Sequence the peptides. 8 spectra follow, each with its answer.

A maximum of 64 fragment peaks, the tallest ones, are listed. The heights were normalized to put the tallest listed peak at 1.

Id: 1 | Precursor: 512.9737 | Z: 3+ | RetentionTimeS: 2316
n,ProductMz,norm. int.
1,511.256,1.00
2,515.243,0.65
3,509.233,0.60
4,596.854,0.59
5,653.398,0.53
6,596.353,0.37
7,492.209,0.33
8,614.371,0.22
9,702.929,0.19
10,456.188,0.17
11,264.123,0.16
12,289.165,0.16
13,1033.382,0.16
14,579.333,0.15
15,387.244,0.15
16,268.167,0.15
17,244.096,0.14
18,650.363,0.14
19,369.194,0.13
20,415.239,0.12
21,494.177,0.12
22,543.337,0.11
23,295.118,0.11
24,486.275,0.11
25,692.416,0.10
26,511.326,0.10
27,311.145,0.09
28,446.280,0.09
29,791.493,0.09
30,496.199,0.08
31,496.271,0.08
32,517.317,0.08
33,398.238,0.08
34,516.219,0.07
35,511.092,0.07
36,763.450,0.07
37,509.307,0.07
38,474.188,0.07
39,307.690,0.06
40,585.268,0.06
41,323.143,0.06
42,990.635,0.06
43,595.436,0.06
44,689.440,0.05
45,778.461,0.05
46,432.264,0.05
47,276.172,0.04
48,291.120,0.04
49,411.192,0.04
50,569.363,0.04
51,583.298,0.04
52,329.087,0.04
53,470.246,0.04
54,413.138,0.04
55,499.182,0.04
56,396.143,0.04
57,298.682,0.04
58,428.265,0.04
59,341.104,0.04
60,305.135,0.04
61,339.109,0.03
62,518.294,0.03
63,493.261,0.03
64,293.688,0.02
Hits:
  PAVFKAPIRPDIVN (confidence 0.99)
Monoisotopic mass: 1535.8824 Da
Share of listed intensity explained: 34%
Fragment matches:
b3	268.167
b6-H2O++	298.682
b6++	307.690
internal-RPD	369.194
a4	387.244
b4	415.239
internal-AVFK	446.280
b5	543.337
internal-PIRPD	579.333
b6-H2O	596.353
b11++	596.854
b6	614.371
b12++	653.398
internal-PIRPDI	692.416
b13++	702.929

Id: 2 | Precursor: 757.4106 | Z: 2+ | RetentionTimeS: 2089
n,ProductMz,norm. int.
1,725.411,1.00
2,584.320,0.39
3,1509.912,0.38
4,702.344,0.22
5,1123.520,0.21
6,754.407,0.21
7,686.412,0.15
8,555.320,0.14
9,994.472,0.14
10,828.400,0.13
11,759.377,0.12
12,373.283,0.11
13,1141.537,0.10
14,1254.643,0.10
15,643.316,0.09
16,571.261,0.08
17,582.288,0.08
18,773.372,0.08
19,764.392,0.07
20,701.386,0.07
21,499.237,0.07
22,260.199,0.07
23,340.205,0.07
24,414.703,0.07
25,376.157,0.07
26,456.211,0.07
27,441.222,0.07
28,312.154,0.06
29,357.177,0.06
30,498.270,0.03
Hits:
  AGLRGEPM(ox)PSELKL (confidence 0.90)
Monoisotopic mass: 1512.7970 Da
Share of listed intensity explained: 60%
Organism: Camelus dromedarius
Fragment matches:
y2	260.199
y3	373.283
b8++	414.703
internal-PSELK	555.320
b11++	571.261
b6	584.320
y6	686.412
parent-CH4SO++	725.411
b8	828.400
b10-H2O	994.472
b11-H2O	1123.520
b11	1141.537
b12	1254.643

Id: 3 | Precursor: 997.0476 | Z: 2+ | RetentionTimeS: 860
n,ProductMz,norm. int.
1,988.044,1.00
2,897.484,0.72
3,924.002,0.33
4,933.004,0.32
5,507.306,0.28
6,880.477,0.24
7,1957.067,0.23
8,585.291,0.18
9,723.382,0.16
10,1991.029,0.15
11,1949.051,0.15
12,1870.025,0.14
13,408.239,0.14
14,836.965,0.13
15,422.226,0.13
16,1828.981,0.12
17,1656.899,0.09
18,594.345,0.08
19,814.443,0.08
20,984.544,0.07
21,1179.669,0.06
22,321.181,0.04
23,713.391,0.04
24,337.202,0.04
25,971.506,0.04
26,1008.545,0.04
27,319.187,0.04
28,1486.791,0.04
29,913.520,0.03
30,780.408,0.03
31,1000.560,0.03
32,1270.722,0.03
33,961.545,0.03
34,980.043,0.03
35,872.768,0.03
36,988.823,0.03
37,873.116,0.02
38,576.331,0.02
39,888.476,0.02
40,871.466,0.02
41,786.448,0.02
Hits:
  AKHAVSEGTKAVTKYTSSK (confidence 0.99)
Monoisotopic mass: 1992.0640 Da
Share of listed intensity explained: 78%
Fragment matches:
b3-H2O	319.187
y3	321.181
b3	337.202
b4	408.239
y4	422.226
b5	507.306
b6-H2O	576.331
y5	585.291
b6	594.345
y6	713.391
b7	723.382
b8	780.408
b15++	786.448
y7	814.443
b16++	836.965
b17-H2O++	871.466
b17++	880.477
y17-H2O++	888.476
y17++	897.484
y8	913.520
b18++	924.002
y18++	961.545
y9	984.544
parent-H2O++	988.044
b12	1179.669
y12	1270.722
y14	1486.791
y16	1656.899
b18-H2O	1828.981

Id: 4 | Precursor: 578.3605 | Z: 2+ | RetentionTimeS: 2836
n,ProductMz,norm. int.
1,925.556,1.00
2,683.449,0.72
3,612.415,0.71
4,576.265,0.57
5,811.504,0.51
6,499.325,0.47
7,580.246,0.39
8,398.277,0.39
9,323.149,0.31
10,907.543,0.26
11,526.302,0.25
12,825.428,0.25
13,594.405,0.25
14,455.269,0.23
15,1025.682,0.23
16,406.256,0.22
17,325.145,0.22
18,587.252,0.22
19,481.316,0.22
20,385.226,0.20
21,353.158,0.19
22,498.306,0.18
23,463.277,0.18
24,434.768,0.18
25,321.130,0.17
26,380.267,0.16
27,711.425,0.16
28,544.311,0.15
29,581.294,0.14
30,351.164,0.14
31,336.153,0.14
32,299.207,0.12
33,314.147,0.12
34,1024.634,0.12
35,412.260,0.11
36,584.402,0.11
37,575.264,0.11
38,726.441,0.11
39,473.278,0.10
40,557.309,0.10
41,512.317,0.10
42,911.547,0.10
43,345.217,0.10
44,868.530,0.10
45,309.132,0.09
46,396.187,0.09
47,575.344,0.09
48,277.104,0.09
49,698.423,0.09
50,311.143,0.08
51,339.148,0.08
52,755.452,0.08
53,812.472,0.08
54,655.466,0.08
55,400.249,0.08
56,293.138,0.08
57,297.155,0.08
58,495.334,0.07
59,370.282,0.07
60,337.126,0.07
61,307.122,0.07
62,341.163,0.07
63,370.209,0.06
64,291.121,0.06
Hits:
  LGKVTIAQGGVL (confidence 0.99)
Monoisotopic mass: 1154.7023 Da
Share of listed intensity explained: 50%
Fragment matches:
b3	299.207
internal-AQGG	314.147
y4	345.217
internal-IAQG	370.209
a4	370.282
b4-H2O	380.267
b4	398.277
b8++	406.256
b9++	434.768
b10++	463.277
y5	473.278
b5-H2O	481.316
b5	499.325
y6	544.311
b6-H2O	594.405
b6	612.415
b7	683.449
b8	811.504
b9	868.530
b10-H2O	907.543
b10	925.556
b11	1024.634

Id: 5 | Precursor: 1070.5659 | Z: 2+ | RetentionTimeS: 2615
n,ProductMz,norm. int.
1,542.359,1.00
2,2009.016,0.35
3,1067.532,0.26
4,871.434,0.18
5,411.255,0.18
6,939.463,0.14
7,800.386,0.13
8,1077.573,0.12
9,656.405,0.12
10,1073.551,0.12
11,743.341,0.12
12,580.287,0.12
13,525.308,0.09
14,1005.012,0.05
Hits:
  HAIEEYKPQDATTNPSLIL (confidence 0.90)
Monoisotopic mass: 2139.0848 Da
Share of listed intensity explained: 66%
Organism: Camelus dromedarius
Fragment matches:
y5	542.359
y6	656.405
b6	743.341
b7	871.434
b17-H2O++	939.463
b18++	1005.012
b18	2009.016

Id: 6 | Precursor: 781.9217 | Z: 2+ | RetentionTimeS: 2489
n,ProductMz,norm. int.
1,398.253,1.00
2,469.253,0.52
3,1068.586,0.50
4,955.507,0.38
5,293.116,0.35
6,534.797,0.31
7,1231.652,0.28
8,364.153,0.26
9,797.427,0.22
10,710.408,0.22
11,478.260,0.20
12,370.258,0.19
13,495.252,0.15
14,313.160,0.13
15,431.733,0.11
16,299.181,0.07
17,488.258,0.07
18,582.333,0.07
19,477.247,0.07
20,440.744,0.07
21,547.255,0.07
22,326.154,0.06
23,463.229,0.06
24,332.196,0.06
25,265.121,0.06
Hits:
  RAAVPSGASTGIYEAL (confidence 0.99)
Monoisotopic mass: 1561.8100 Da
Share of listed intensity explained: 92%
Fragment matches:
internal-YE-CO	265.121
internal-YE	293.116
b3	299.181
y3	332.196
internal-YEA	364.153
a4	370.258
b4	398.253
b10-H2O++	440.744
internal-GIYE	463.229
b11-H2O++	469.253
y4-H2O	477.247
b11++	478.260
y4	495.252
b12++	534.797
b6	582.333
b8	710.408
b9	797.427
b11	955.507
b12	1068.586
b13	1231.652

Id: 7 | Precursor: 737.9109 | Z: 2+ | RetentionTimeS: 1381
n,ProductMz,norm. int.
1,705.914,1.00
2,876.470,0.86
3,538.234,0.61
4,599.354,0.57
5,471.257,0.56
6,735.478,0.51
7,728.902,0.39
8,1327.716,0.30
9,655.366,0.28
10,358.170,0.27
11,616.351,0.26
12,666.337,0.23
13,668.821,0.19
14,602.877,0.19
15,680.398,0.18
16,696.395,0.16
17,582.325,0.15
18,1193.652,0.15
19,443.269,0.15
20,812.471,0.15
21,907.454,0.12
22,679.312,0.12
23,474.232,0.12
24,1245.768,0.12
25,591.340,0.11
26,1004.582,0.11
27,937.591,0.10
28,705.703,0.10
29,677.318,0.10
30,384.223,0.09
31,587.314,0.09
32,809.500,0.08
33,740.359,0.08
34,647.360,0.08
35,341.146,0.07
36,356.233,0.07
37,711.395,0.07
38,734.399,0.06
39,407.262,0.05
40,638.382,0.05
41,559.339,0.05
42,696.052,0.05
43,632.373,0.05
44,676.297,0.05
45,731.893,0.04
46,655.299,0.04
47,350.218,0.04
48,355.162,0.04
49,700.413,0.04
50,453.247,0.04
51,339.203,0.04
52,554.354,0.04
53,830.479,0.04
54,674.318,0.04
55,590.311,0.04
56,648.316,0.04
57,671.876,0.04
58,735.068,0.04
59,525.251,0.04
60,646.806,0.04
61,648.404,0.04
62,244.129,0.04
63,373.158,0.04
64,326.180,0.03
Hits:
  DKNLKPIKPM(ox)QF (confidence 0.99)
Monoisotopic mass: 1473.8014 Da
Share of listed intensity explained: 68%
Organism: Camelus dromedarius
Fragment matches:
b2	244.129
b3-NH3	341.146
internal-KNL	356.233
b3	358.170
internal-PM(ox)Q	373.158
a4	443.269
b4-H2O	453.247
b4	471.257
y4-CH4SO	474.232
y4	538.234
y9++	559.339
b5-NH3	582.325
b10++	591.340
b5	599.354
y10++	616.351
y11-CH4SO++	648.404
b11++	655.366
y5	666.337
y11-NH3++	671.876
y11++	680.398
b6	696.395
parent-CH4SO++	705.914
internal-PIKPM(ox)Q	711.395
parent-H2O++	728.902
b7	809.500
y7-CH4SO	812.471
y7	876.470
b8	937.591
y8	1004.582

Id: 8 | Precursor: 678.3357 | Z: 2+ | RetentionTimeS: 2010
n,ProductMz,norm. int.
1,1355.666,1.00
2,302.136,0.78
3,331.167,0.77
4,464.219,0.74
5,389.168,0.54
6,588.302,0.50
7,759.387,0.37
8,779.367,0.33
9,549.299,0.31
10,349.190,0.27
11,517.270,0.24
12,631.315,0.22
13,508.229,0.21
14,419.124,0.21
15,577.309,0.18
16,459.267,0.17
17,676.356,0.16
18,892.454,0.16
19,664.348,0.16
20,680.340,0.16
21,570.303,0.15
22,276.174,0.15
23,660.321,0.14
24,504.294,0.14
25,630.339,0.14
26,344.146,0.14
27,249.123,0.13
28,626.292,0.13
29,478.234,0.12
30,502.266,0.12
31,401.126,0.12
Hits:
  GKYDLDFKSPAD (confidence 0.99)
Monoisotopic mass: 1354.6405 Da
Share of listed intensity explained: 55%
Organism: Camelus dromedarius
Fragment matches:
internal-FK	276.174
y3	302.136
internal-DLD	344.146
b3	349.190
y4	389.168
b4	464.219
internal-DFKS	478.234
internal-LDFK	504.294
y5	517.270
b5	577.309
y6	664.348
y7	779.367
y8	892.454
parent	1355.666

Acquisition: Origin (species): Camelus dromedarius. The analysis was done without digesting the sample with a protease. The spectra were recorded on impact HD.